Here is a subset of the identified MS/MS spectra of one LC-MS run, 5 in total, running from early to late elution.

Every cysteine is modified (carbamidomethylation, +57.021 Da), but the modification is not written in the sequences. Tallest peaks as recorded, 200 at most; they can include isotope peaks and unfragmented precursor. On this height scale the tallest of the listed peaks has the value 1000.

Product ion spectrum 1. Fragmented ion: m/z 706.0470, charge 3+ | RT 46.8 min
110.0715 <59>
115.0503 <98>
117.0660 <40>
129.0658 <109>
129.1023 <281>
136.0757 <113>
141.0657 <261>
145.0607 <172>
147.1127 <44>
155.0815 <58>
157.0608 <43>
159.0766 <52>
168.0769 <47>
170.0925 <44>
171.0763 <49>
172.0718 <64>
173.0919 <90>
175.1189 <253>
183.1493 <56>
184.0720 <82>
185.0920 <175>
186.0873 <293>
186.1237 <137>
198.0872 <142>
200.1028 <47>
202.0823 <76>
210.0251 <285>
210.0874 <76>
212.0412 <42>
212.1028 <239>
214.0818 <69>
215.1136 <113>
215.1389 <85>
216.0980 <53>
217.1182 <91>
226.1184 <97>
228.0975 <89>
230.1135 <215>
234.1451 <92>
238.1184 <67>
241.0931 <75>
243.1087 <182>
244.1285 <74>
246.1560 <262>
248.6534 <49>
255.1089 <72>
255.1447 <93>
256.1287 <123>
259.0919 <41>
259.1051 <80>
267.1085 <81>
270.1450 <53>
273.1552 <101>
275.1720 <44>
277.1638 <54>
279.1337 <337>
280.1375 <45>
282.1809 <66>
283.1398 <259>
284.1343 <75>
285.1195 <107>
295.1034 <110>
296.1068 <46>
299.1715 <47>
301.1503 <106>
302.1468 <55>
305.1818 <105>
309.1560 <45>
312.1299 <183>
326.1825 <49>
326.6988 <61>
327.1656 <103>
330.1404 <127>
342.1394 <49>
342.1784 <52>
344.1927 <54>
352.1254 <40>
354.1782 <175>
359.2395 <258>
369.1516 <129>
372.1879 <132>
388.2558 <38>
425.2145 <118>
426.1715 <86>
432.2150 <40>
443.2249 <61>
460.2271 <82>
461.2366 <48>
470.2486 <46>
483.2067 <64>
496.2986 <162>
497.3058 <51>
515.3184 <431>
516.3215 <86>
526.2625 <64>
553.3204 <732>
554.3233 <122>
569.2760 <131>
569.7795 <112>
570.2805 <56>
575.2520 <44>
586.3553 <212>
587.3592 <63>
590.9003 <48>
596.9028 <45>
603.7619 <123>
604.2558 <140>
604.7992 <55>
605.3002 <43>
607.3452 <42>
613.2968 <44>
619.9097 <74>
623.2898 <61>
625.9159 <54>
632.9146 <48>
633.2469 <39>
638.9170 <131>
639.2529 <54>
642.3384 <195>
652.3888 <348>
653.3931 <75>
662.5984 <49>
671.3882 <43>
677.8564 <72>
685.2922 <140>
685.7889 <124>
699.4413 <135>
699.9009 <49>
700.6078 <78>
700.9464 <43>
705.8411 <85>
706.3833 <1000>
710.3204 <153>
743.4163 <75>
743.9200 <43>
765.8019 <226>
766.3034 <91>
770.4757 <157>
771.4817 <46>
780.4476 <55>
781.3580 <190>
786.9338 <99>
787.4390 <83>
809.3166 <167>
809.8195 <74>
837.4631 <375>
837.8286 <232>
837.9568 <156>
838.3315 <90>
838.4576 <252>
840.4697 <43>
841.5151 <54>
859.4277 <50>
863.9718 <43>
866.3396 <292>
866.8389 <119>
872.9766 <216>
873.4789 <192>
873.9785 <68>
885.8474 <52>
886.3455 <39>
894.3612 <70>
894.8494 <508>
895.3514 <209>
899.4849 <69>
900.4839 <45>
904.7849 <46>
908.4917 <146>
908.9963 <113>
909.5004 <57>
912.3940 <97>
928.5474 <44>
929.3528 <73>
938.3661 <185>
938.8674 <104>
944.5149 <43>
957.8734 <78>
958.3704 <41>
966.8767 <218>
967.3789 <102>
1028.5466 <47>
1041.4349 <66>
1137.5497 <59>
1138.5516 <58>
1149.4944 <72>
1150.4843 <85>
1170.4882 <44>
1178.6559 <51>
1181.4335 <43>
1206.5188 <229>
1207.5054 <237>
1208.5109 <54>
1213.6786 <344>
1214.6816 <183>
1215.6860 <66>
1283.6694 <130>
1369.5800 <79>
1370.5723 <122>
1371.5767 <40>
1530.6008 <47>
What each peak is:
147.1127,y1
234.1451,y2
305.1818,y3
515.3184,y5
586.3553,y6
699.4413,y7
770.4757,y8
841.5151,y9
928.5474,y10
1213.6786,y13
607.3452,y13 2+
671.3882,y14 2+
699.9009,y15 2+
743.4163,y16 2+
786.9338,y17 2+
837.4631,y18 2+
872.9766,y19 2+
908.4917,y20 2+
129.0658,b2
230.1135,b3
301.1503,b4
372.1879,b5
443.2249,b6
129.1023,y1-H2O
217.1182,y2-NH3
863.9718,y19-H2O 2+
899.4849,y20-H2O 2+
212.1028,b3-H2O
283.1398,b4-H2O
354.1782,b5-H2O
425.2145,b6-H2O
526.2625,b7-H2O
613.2968,b8-H2O
273.1552,a4
344.1927,a5
226.1184,ATA-H2O internal
244.1285,ATA internal
282.1809,LAP internal
516.3215,y5 iso1
587.3592,y6 iso1
743.9200,y16 2+ iso1
771.4817,y8 iso1
787.4390,y17 2+ iso1
873.4789,y19 2+ iso1
873.9785,y19 2+ iso2
908.9963,y20 2+ iso1
909.5004,y20 2+ iso2
1214.6816,y13 iso1
1215.6860,y13 iso2
Peptide candidates:
1. GATAAATSSGKPSTSAALAPLASK (0.99)
Chemical formula: C89H154N26O33
Monoisotopic mass: 2115.1172 Da
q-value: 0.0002
Order not shown by the fragments: G1-A2, P12-T14, P20-L21

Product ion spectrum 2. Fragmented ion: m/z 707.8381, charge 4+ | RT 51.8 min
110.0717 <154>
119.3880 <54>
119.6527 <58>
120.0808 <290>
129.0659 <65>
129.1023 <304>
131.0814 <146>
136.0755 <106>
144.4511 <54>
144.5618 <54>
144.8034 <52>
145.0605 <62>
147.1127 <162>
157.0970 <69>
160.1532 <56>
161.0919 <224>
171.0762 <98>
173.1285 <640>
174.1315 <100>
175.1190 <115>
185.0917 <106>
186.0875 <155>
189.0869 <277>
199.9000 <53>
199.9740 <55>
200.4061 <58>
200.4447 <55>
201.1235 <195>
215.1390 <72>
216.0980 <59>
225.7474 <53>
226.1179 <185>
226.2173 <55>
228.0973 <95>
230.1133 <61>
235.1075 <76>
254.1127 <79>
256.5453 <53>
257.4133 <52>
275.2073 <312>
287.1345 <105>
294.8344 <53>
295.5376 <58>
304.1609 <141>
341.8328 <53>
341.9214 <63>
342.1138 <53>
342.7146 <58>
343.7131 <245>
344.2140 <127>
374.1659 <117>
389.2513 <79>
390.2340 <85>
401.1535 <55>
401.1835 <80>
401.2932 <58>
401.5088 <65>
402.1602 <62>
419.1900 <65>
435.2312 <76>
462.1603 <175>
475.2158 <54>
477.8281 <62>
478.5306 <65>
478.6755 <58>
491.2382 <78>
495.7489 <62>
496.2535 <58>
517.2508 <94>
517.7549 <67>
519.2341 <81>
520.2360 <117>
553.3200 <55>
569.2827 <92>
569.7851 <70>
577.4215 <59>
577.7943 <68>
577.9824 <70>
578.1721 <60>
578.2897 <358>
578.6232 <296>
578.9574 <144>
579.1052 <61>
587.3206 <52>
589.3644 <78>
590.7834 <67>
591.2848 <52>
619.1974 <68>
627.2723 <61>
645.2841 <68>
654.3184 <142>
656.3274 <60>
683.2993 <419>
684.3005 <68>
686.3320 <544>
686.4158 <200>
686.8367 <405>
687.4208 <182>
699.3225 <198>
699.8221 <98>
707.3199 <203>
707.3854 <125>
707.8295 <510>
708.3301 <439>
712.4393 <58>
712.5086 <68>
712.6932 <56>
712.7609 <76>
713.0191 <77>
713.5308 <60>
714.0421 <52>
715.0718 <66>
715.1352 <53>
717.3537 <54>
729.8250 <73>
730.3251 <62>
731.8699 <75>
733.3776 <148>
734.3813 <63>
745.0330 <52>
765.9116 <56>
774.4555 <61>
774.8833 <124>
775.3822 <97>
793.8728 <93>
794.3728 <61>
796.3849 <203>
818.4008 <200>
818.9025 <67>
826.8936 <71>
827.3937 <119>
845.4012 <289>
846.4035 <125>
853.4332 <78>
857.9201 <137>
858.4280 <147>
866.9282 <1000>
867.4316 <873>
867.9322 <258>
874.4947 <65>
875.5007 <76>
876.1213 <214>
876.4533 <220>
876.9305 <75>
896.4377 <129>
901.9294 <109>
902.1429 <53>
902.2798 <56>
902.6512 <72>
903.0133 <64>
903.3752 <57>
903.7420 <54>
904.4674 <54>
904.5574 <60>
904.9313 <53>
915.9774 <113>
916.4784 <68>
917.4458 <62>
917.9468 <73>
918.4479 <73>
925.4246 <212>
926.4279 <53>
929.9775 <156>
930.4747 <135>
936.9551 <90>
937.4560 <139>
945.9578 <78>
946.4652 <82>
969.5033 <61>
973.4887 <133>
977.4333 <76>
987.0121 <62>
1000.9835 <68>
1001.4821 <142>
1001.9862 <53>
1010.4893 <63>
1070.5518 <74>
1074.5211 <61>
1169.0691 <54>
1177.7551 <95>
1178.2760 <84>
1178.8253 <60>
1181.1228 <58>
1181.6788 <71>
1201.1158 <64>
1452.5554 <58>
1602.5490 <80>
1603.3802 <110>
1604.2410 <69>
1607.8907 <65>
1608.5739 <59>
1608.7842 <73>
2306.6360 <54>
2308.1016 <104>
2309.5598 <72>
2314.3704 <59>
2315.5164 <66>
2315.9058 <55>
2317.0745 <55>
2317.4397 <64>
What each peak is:
147.1127,y1
275.2073,y2
390.2340,y3
845.4012,y7
973.4887,y8
774.8833,y14 2+
818.4008,y15 2+
866.9282,y16 2+
578.2897,y16 3+
917.4458,y17 2+
945.9578,y18 2+
189.0869,b2
374.1659,b4
475.2158,b5
129.1023,y1-H2O
827.3937,y7-H2O
857.9201,y16-H2O 2+
936.9551,y18-H2O 2+
937.4560,y18-NH3 2+
1000.9835,y20-H2O 2+
1001.4821,y20-NH3 2+
1074.5211,y21-H2O 2+
171.0762,b2-H2O
228.0973,b3-H2O
645.2841,b7-H2O
977.4333,b11-H2O
161.0919,a2
186.0875,GAG internal
230.1133,AGT internal
287.1345,GQT internal
419.1900,PSSF internal
120.0808,imm F
578.6232,y16 3+ iso1
578.9574,y16 3+ iso2
775.3822,y14 2+ iso1
818.9025,y15 2+ iso1
846.4035,y7 iso1
858.4280,y16-H2O 2+ iso1
867.4316,y16 2+ iso1
867.9322,y16 2+ iso2
917.9468,y17 2+ iso1
918.4479,y17 2+ iso2
946.4652,y18 2+ iso1
1001.9862,y20-NH3 2+ iso1
Peptide candidates:
1. TSGQTSTFGAGTPSSFGNAVKPNEDDKK (0.90)
Chemical formula: C119H186N34O46
Monoisotopic mass: 2827.3260 Da
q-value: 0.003
Order not shown by the fragments: T1-S2, G3-Q4, S6-A10, S15-V20, P22-D25

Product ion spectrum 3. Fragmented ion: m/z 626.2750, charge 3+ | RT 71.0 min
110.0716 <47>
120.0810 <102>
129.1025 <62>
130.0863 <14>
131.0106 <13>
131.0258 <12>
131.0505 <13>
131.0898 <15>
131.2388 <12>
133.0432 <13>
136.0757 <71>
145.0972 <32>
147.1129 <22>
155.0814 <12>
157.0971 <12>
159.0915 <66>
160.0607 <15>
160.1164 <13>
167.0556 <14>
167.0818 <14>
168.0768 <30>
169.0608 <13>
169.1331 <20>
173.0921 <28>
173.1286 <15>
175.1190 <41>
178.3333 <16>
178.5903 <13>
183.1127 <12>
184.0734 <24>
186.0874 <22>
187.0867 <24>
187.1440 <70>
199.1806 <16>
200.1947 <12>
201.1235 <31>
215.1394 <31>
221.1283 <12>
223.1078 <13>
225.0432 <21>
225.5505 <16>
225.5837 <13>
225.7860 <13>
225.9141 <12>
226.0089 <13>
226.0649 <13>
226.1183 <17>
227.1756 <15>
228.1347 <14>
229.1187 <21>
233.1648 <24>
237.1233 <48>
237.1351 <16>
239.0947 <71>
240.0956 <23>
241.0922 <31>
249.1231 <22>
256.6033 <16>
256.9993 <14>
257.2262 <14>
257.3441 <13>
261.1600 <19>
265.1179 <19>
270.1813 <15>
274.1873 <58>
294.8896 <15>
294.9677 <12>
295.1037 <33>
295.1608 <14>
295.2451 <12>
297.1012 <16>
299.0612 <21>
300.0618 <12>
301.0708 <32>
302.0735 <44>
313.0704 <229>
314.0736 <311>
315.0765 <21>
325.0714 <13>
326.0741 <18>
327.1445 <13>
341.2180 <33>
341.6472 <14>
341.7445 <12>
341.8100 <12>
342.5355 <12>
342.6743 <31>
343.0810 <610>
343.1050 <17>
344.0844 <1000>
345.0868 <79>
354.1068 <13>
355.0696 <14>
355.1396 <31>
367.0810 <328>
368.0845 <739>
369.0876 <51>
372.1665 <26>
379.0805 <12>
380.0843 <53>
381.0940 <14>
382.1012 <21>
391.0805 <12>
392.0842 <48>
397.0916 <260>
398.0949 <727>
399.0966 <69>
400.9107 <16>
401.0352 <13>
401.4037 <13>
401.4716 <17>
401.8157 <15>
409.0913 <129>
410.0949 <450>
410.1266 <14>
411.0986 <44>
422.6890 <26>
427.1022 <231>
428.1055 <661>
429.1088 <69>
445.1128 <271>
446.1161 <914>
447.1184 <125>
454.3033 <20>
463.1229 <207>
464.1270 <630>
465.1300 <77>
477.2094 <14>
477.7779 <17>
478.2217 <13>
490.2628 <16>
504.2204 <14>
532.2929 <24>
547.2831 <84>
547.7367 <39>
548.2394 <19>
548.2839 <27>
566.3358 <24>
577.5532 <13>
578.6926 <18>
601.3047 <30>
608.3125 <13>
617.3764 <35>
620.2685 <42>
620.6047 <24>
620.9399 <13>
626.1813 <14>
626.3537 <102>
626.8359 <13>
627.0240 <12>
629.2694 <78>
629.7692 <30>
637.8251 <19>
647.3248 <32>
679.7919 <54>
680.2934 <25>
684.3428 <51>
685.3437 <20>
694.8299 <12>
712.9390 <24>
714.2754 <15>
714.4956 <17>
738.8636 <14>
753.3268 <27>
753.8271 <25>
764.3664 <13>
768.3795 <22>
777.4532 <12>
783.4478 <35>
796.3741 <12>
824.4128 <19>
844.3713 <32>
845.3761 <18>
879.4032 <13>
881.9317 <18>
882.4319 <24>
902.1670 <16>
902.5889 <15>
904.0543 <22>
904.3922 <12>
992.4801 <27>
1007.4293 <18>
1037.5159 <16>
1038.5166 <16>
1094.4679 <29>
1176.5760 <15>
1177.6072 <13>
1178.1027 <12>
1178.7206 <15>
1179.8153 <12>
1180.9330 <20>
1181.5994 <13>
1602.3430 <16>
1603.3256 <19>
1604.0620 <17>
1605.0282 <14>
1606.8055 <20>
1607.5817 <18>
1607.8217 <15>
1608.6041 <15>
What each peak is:
175.1190,y1
274.1873,y2
490.2628,y4
547.2831,y5
684.3428,y6
342.6743,y6 2+
844.3713,y7
422.6890,y7 2+
1007.4293,y8
504.2204,y8 2+
1094.4679,y9
547.7367,y9 2+
629.2694,y10 2+
679.7919,y11 2+
753.3268,y12 2+
186.0874,b2
372.1665,b3
237.1233,y4-NH3 2+
168.0768,b2-H2O
169.0608,b2-NH3
355.1396,b3-NH3
620.2685,precursor-H2O 3+
110.0716,imm H
120.0810,imm F
133.0432,imm C(cam)
136.0757,imm Y
159.0915,imm W
548.2394,y9 2+ iso1
548.2839,y5 iso1
620.6047,precursor-H2O 3+ iso1
620.9399,precursor-H2O 3+ iso2
629.7692,y10 2+ iso1
680.2934,y11 2+ iso1
685.3437,y6 iso1
753.8271,y12 2+ iso1
845.3761,y7 iso1
Peptide candidates:
1. QGWFTYSYCHGSEVR (0.90)
Chemical formula: C84H113N23O25S
Monoisotopic mass: 1875.7999 Da
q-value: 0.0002
Order not shown by the fragments: Q1-G2, S12-E13

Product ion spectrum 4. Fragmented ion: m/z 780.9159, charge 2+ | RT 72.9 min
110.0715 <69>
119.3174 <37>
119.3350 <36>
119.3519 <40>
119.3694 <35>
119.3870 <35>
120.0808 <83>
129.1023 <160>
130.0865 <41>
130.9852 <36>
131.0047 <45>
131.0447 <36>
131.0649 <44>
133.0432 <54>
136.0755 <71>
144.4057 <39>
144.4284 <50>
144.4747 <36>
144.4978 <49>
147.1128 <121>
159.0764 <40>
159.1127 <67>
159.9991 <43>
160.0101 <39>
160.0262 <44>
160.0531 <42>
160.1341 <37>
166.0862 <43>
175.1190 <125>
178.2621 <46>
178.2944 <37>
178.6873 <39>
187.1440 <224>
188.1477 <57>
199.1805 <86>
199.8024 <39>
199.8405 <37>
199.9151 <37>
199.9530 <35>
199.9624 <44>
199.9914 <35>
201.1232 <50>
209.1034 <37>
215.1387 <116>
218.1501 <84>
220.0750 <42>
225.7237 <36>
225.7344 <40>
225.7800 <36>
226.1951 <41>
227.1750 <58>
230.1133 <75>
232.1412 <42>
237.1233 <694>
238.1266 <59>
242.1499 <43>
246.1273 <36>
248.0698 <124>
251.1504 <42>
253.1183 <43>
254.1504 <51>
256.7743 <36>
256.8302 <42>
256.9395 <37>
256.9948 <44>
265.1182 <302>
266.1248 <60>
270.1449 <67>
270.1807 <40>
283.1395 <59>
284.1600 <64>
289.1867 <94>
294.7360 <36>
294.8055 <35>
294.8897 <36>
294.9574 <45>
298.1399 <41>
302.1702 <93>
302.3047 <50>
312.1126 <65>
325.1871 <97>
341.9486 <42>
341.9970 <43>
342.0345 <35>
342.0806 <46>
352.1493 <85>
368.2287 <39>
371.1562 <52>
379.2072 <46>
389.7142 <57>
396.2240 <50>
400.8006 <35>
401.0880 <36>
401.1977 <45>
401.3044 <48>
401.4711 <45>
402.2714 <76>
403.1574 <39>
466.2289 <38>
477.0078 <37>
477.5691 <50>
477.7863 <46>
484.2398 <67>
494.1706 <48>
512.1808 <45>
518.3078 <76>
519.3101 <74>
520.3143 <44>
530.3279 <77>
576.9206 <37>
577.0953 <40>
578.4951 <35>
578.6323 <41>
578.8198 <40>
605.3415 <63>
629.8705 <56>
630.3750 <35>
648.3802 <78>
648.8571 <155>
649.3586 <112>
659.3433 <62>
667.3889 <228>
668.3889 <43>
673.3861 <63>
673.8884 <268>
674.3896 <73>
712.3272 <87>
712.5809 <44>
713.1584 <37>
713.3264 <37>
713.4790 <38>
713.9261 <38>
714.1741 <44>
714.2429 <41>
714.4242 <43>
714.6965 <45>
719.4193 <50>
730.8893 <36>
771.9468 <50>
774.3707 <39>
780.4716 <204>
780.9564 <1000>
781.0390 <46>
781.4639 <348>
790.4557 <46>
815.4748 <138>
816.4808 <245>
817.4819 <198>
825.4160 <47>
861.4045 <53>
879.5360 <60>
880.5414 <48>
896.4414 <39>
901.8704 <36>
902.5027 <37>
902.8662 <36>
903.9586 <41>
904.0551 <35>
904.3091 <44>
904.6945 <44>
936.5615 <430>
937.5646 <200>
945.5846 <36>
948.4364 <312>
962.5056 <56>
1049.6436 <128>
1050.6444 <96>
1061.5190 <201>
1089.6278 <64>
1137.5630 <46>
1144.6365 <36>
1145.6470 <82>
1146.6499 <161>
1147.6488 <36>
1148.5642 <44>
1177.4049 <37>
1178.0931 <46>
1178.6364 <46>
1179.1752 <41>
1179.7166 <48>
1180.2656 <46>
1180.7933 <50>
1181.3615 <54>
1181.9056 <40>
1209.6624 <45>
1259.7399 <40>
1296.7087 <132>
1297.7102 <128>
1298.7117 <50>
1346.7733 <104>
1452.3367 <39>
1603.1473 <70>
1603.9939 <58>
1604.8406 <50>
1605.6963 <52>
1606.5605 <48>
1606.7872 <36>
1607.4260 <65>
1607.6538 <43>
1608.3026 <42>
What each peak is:
147.1128,y1
218.1501,y2
289.1867,y3
402.2714,y4
530.3279,y5
667.3889,y6
879.5360,y8
936.5615,y9
1049.6436,y10
605.3415,y11 2+
1296.7087,y12
648.8571,y12 2+
265.1182,b2
352.1493,b3
512.1808,b4
129.1023,y1-H2O
130.0865,y1-NH3
201.1232,y2-NH3
494.1706,b4-H2O
237.1233,a2
270.1807,LGV internal
379.2072,IHQ internal
110.0715,imm H
133.0432,imm C(cam)
136.0755,imm Y
238.1266,a2 iso1
649.3586,y12 2+ iso1
668.3889,y6 iso1
880.5414,y8 iso1
937.5646,y9 iso1
1050.6444,y10 iso1
1297.7102,y12 iso1
1298.7117,y12 iso2
Peptide candidates:
1. TYSCLGVIHQLAAK (0.99)
Chemical formula: C69H113N19O20S
Monoisotopic mass: 1559.8130 Da
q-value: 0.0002
Order not shown by the fragments: T1-Y2, V7-I8

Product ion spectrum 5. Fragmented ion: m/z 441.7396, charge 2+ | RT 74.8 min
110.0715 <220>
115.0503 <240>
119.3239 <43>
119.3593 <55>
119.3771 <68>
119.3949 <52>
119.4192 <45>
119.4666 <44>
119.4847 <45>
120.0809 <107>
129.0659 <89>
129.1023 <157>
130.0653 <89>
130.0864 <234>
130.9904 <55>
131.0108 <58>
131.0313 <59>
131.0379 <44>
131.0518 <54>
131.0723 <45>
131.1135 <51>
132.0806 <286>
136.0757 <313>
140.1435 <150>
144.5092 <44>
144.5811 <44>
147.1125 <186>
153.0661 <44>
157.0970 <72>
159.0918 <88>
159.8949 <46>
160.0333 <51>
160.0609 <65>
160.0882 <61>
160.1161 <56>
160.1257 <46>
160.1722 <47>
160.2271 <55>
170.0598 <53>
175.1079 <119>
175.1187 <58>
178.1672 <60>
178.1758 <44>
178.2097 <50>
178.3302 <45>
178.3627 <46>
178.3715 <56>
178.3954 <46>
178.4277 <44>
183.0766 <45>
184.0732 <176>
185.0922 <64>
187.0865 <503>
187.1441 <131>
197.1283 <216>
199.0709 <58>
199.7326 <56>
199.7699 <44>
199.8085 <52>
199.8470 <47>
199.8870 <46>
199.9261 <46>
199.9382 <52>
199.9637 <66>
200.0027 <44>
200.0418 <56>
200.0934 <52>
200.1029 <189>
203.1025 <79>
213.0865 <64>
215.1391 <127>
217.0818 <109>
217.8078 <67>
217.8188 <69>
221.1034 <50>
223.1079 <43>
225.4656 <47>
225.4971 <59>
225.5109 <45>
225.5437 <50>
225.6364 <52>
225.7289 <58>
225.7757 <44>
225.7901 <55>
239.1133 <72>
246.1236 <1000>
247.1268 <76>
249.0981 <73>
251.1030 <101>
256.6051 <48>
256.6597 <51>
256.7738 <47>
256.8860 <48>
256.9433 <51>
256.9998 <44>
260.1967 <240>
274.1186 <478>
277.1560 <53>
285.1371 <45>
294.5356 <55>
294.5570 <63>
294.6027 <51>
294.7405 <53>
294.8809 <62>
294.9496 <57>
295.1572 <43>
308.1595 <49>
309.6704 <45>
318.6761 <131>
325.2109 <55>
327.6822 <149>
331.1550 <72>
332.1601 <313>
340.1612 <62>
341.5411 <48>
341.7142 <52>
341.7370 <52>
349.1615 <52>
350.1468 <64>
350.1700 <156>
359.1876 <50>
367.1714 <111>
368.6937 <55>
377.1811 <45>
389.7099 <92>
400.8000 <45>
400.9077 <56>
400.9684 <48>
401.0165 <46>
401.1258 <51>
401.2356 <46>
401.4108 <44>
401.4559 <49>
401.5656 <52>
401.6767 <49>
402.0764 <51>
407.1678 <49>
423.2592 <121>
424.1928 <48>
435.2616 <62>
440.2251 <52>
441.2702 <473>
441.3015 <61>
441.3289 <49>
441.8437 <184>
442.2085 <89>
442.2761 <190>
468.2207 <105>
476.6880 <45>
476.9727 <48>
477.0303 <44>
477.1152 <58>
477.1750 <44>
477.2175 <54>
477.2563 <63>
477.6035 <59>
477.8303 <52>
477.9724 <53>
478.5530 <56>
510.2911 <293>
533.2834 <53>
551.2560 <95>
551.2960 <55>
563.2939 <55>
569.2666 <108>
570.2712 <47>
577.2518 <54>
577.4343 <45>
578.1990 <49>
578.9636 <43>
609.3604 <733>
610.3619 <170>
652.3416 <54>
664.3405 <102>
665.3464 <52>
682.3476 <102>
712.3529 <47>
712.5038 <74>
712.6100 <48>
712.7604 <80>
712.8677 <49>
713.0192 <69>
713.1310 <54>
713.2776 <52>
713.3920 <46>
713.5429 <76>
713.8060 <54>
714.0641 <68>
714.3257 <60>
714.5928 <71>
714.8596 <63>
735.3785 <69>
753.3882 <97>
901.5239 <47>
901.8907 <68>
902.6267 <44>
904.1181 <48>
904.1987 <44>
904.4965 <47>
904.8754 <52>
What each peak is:
147.1125,y1
260.1967,y2
423.2592,y3
510.2911,y4
609.3604,y5
274.1186,b2
129.1023,y1-H2O
130.0864,y1-NH3
389.7099,y6-NH3 2+
246.1236,a2
332.1601,VSY-H2O internal
350.1700,VSY internal
136.0757,imm Y
159.0918,imm W
247.1268,a2 iso1
610.3619,y5 iso1
Peptide candidates:
1. SWVSYLK (0.99)
Chemical formula: C43H63N9O11
Monoisotopic mass: 881.4647 Da
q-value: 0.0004
Order not shown by the fragments: S1-W2

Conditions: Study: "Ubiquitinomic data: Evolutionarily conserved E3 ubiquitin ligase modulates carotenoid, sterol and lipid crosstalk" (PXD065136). The sample analysed here came from Phaffia rhodozyma. The study asks how the E3 ubiquitin ligase PTR1 regulates carotenoid, sterol and lipid metabolism in the astaxanthin-producing yeast Xanthophyllomyces dendrorhous. Ubiquitinated peptides from wild-type strain CBS 6938 cells were compared with those from a PTR1-disrupted mutant. Proteins were extracted from 12 h cultures in urea buffer, alkylated with iodoacetamide, digested with trypsin and desalted on C18. K-ε-GG peptides were enriched by antibody. Analysis used nanoLC C18 on a Q Exactive HF-X in positive mode, DDA top20 with HCD. Conditions of this sample: strain: CBS 6938; material: cells; time: 12 h culture; extract: K-ε-GG ubiquitin remnant peptide enrichment. Proteins were digested with trypsin. The spectra come from Q Exactive HF-X, and fragmentation was by HCD.